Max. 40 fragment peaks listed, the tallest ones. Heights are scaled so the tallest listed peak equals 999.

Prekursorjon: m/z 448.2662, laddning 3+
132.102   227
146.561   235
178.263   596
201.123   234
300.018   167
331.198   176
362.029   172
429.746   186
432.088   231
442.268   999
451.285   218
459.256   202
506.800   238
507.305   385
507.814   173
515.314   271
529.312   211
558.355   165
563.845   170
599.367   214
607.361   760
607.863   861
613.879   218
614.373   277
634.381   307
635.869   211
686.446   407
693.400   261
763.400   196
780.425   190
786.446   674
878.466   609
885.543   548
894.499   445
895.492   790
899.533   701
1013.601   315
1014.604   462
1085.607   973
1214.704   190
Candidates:
- EAIQAQKIWKK [near certain]
Monoisotopic mass: 1341.7769 Da
Matched intensity: 59%
Organism: Homo sapiens
Residues whose order the peaks leave open: A5-Q6
Peak assignments: 331.198 c3; 442.268 precursor-H2O 3+; 451.285 y7 2+; 459.256 c4; 506.800 y8-NH3 2+; 507.305 z8 2+; 515.314 y8 2+; 558.355 z4; 563.845 z9 2+; 599.367 z10 2+; 607.361 c10 2+; 607.863 c10 2+ isotope; 686.446 z5; 786.446 c7; 885.543 z7; 899.533 c8; 1013.601 z8; 1014.604 z8+H; 1085.607 c9

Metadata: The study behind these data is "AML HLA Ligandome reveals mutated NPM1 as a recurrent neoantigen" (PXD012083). The sample was obtained from Homo sapiens. Peptides analyzed as is, no protease digest. How were the ions fragmented? By EThcD.